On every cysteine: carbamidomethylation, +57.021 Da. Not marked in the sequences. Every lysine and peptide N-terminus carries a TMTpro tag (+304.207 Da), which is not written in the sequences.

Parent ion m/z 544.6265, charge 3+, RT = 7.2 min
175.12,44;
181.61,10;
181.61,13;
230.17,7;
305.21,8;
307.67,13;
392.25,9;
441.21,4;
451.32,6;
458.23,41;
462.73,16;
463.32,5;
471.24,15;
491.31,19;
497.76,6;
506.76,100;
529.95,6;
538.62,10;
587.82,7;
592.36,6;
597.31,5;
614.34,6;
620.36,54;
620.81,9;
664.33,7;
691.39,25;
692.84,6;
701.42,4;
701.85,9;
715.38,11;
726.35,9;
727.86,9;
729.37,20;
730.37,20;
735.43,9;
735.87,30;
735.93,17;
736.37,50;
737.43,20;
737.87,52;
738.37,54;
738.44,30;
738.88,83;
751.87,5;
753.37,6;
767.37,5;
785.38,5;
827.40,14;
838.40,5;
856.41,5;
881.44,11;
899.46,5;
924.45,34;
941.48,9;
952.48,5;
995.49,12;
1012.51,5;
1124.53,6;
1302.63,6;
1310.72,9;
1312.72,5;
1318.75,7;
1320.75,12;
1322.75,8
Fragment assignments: y1 at 175.12, intact tag at 305.21, y5^2+ at 307.67, b1 at 392.25, y4-17 at 441.21, y4 at 458.23, y8-17^2+ at 462.73, a2 at 463.32, y8^2+ at 471.24, b2 at 491.31, y9-18^2+ at 497.76, y9^2+ at 506.76, p-18^3+ at 538.62, b8^2+ at 587.82, a3 at 592.36, y5-17 at 597.31, y5 at 614.34, b3 at 620.36, y11^2+ at 620.81, b4 at 691.39, y6-17 at 726.35, b11^2+ at 729.37, y7-17 at 827.40, y8-17 at 924.45, y8 at 941.48, y9-17 at 995.49, y9 at 1012.51, y10-17 at 1124.53
Interpretation: SVEAPTERPGER
Estimated probability: 0.99
Mods: only the fixed ones
Chemical formula: C62[13C]7H115N19[15N]2O24
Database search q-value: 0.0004
Source protein: Gem-associated protein 8 (GEMIN8, Q9NWZ8)
Residues: 185-196
Taxon: Homo sapiens
Measured neutral mass: 1630.858 Da

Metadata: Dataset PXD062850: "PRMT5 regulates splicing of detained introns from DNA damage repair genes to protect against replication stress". Sample organism: Homo sapiens. Experimental condition: material: Merkel cell carcinoma cells. The protease used was trypsin. The measurements used Orbitrap Eclipse as the mass spectrometer and HCD for fragmentation.